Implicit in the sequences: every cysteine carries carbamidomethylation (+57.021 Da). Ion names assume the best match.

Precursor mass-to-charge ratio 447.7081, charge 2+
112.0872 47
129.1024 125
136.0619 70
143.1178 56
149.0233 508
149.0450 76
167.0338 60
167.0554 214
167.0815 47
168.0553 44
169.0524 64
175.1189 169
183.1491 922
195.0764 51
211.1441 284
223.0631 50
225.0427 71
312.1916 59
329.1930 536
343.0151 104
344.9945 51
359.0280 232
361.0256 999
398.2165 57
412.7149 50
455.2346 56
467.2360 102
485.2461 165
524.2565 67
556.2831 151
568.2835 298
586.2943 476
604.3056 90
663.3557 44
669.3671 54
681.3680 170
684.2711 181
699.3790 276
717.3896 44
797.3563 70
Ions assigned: nothing assigned
Top hit: unassigned
Measured neutral mass: 893.402 Da

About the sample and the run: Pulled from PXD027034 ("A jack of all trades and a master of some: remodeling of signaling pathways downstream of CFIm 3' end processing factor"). The biological source of the sample is Homo sapiens. Experimental condition: material: cultured cells (cell line). Which instrument? Q Exactive HF.